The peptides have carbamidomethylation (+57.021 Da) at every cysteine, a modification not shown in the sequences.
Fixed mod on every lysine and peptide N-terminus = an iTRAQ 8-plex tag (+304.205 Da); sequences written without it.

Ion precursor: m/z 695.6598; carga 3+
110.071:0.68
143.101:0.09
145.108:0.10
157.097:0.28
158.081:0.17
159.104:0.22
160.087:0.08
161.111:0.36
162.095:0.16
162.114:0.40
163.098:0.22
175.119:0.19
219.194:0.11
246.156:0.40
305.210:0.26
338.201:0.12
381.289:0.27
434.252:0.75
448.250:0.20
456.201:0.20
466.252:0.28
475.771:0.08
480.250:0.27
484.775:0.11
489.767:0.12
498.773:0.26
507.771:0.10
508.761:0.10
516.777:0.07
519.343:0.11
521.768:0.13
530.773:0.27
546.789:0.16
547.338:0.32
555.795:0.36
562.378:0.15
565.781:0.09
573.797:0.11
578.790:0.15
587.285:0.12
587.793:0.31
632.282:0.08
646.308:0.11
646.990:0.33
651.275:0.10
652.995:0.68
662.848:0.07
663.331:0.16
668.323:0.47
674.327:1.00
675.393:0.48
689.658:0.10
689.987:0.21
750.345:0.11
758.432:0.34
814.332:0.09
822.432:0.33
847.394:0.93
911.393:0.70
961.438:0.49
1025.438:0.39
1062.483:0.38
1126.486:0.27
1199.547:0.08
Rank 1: EIQM[+15.9949]HTNPYM[+15.9949]EEAR, 99%
Molecular formula: C80[13C]7H137N24[15N]O30S2
Theoretical neutral mass: 2083.9610 Da
Mass error: -1.6 ppm
Backbone bonds with an ion: 11 of 13
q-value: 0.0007
Protein match: Uncharacterized protein (PHATRDRAFT_50175, B7GD72)
Position in protein: 350-363
Neutral mass: 2083.958 Da
Order taken from the database: M10-E12
Matched peaks: 110.071 Imm-H; 175.119 y1; 246.156 y2; 305.210 tag ion; 434.252 b1; 456.201 y7^2; 480.250 b5^2; 519.343 a2; 521.768 b6-H2O^2; 530.773 b6^2; 547.338 b2; 578.790 b7-H2O^2; 587.793 b7^2; 632.282 y10^2; 651.275 y5; 674.327 precursor-CH4SO^3; 675.393 b3; 689.658 precursor-H2O^3; 689.987 precursor-NH3^3; 750.345 y6-CH4SO; 758.432 b4-CH4SO; 814.332 y6; 822.432 b4; 847.394 y7-CH4SO; 911.393 y7; 961.438 y8-CH4SO; 1025.438 y8; 1062.483 y9-CH4SO; 1126.486 y9; 1199.547 y10-CH4SO

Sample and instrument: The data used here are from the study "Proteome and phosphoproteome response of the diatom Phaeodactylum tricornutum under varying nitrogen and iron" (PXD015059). Organism(s): Phaeodactylum tricornutum. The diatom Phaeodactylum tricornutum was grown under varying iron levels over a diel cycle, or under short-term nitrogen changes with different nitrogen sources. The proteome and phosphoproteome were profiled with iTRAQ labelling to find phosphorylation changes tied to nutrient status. Conditions of this sample: material: cells. Digestion enzyme: trypsin. For these measurements the instrument was LTQ Orbitrap Velos.